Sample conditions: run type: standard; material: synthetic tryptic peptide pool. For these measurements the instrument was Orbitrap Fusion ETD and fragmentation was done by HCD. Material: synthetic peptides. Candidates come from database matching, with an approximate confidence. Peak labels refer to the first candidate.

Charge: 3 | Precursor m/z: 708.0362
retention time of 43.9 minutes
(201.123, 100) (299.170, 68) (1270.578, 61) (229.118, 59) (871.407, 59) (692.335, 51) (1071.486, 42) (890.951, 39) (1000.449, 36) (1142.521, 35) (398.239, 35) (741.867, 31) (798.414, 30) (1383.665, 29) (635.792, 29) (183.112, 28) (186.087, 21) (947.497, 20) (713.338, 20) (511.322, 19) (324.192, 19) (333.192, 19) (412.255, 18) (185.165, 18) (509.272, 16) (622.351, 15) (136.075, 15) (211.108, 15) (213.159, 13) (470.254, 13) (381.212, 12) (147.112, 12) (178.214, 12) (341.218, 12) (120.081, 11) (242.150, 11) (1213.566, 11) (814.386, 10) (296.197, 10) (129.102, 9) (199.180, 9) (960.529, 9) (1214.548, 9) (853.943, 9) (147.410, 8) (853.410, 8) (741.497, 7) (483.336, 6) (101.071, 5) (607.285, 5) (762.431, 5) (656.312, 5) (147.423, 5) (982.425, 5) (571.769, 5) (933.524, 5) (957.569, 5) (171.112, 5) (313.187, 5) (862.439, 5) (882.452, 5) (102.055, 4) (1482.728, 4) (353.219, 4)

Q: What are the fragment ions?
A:
* 147.112 = y(1)
* 333.192 = y(2)
* 470.254 = y(3)
* 656.312 = y(5)
* 713.338 = y(6)
* 814.386 = y(7)
* 871.407 = y(8)
* 1000.449 = y(9)
* 1071.486 = y(10)
* 1142.521 = y(11)
* 571.769 = y(11)++
* 1213.566 = y(12)
* 607.285 = y(12)++
* 1270.578 = y(13)
* 635.792 = y(13)++
* 1383.665 = y(14)
* 692.335 = y(14)++
* 1482.728 = y(15)
* 741.867 = y(15)++
* 798.414 = y(16)++
* 862.439 = y(17)++
* 890.951 = y(18)++
* 947.497 = y(19)++
* 229.118 = b(2)
* 129.102 = y(1)-H2O
* 982.425 = y(9)-H2O
* 882.452 = y(18)-NH3++
* 211.108 = b(2)-H2O
* 324.192 = b(3)-H2O
* 381.212 = b(4)-H2O
* 509.272 = b(5)-H2O
* 622.351 = b(6)-H2O
* 102.055 = a(1)
* 201.123 = a(2)
* 171.112 = internal-IG
* 185.165 = internal-VI-CO
* 186.087 = internal-GQ
* 213.159 = internal-VI
* 242.150 = internal-QL
* 299.170 = internal-IGQ
* 313.187 = internal-LGAA
* 341.218 = internal-QLV
* 398.239 = internal-VIGQ
* 412.255 = internal-IGQL
* 101.071 = imm Q

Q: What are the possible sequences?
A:
#1 EVIGQLVLGAAAEGTGGEHWK, probability 0.99